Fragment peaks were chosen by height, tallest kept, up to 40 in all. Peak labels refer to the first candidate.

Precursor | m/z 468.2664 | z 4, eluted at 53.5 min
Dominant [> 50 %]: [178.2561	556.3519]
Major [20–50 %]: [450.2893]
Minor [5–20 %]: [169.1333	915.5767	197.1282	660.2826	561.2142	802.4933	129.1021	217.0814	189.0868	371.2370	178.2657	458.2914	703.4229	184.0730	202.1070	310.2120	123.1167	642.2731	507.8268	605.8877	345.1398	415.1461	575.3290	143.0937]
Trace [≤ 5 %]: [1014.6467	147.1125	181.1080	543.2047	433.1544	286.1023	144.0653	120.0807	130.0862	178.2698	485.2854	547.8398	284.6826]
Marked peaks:
129.10	y1-H2O
130.09	y1-NH3
147.11	y1
169.13	internal VP-CO
189.09	a2
197.13	internal VP
217.08	b2
286.10	b3-H2O
310.21	internal PVL
345.14	internal SEQ
371.24	y9+++
415.15	b4-H2O
433.15	b4
458.29	y7++
507.83	y8++
543.20	b5-H2O
547.84	y9-NH3++
556.35	y9++
561.21	b5
575.33	y4
605.89	y10++
642.27	b6-H2O
660.28	b6
703.42	y5
802.49	y6
915.58	y7
1014.65	y8
Call: DTSEQVVPVLVKNWKK
How sure: near certain, 99%
Mods: none
Formula: C85H140N22O25
Precursor mass error: +0.3 ppm
Intensity explained: 58%
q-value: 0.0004
Protein match: Multidrug resistance-associated protein 1 (ABCC1, P33527)
Protein positions: 248-263
Stretches of unproven order: D1-T2, S3-E4, N13-K15

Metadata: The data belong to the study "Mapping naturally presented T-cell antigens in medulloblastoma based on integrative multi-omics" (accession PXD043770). Sample: Homo sapiens. Recorded for this sample: material: brain tumor tissue; clinical group: medulloblastoma; extract: HLA class II immunoprecipitation (Tü39 and L243). No protease step here; the peptides were measured undigested. Fragmentation: HCD; instrument: Orbitrap Fusion Lumos.